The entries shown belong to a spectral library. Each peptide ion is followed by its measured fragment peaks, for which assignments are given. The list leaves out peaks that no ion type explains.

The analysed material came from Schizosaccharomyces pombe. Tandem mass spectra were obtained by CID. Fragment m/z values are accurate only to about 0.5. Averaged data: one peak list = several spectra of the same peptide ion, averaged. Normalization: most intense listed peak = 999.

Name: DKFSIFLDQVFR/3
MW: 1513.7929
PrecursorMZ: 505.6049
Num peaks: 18
322.30 999 y2
369.90 248 b6++
389.30 396 y6++
421.30 531 y3
426.40 489 b7++
462.80 583 y7++
483.80 351 b8++
547.90 132 b9++
549.30 392 y4
550.40 164 y4 iso1
591.40 607 b5
592.40 165 b5 iso1
597.40 364 b10++
664.40 864 y5
665.50 239 y5 iso1
777.50 252 y6
778.40 151 y6 iso1
851.50 235 b7
Confidence: 99%

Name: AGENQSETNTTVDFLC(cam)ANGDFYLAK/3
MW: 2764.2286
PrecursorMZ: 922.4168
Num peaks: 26
494.10 128 y4
500.30 94 b5
641.60 151 y5
738.90 297 b14-H2O++
747.60 337 b14++
756.50 246 y6
767.50 86 y13++
804.60 330 b15++
813.40 234 y7
817.10 105 y14++
884.60 284 b16++
998.70 394 y9
1005.70 412 b19++
1025.70 247 y18++
1032.50 134 b10
1127.70 126 b21-H2O++
1133.40 188 b11 or y20++
1136.70 268 b21++
1158.60 463 y10
1218.40 522 b22++
1232.50 468 b12
1271.50 93 y11
1274.90 999 b23++
1310.00 949 b24++
1347.60 143 b13 or y24++
1607.60 249 b15
Confidence: 99%

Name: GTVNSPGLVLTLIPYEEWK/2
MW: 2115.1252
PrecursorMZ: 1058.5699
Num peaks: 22
709.00 66 b8-NH3
726.00 21 b8
807.20 95 b9-H2O
851.20 999 y6
852.30 272 y6 iso1
920.30 52 b10-H2O
938.20 19 b10
964.40 353 y7
965.40 126 y7 iso1
1077.50 74 y8
1134.30 141 b12-H2O
1135.30 71 b12-H2O iso1
1152.40 105 b12
1178.60 164 y9
1179.70 61 y9 iso1
1247.50 308 b13-H2O
1265.40 359 b13
1266.50 64 b13 iso1
1291.40 285 y10
1292.50 104 y10 iso1
1657.70 92 y14
1658.60 87 y14 iso1
Confidence: 99%

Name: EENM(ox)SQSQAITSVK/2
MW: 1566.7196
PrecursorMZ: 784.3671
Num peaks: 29
246.20 61 y2
333.30 237 y3
355.20 61 b3-H2O
434.30 895 y4
435.40 238 y4 iso1
502.20 574 b4-H2O
547.30 207 y5
589.20 164 b5-H2O
598.40 66 y11++
618.40 452 y6
619.60 116 y6 iso1
646.50 137 y12-H2O++
655.40 399 y12++
717.20 349 b6-H2O
746.50 241 y7
804.30 140 b7-H2O
833.40 999 y8
834.60 224 y8 iso1
961.60 224 y9
1003.40 365 b9-H2O
1031.50 78 y10-NH3
1048.60 439 y10
1049.50 209 y10 iso1
1116.40 406 b10-H2O
1117.40 230 b10-H2O iso1
1217.60 202 b11-H2O
1218.40 60 b11-H2O iso1
1235.70 72 b11
1403.70 110 b13-H2O
Confidence: 99%

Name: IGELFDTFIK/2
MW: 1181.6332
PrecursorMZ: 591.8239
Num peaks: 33
171.10 26 b2
243.20 54 y2-NH3
260.30 24 y2
300.20 219 b3
407.30 54 y3
413.30 190 b4
414.30 23 b4 iso1
508.40 161 y4
509.40 30 y4 iso1
532.30 37 a5
560.30 103 b5
561.20 37 b5 iso1
582.70 275 prec-H2O++
623.30 377 y5
624.40 87 y5 iso1
675.40 72 b6
676.50 24 b6 iso1
752.40 24 y6-H2O
770.40 999 y6
771.40 270 y6 iso1
776.40 24 b7
883.50 443 y7
884.50 140 y7 iso1
905.40 27 b8-H2O
923.40 42 b8
1012.50 180 y8
1013.60 69 y8 iso1
1018.50 48 b9-H2O
1019.50 22 b9-H2O iso1
1036.50 122 b9
1037.50 59 b9 iso1
1069.50 252 y9
1070.60 98 y9 iso1
Confidence: 99%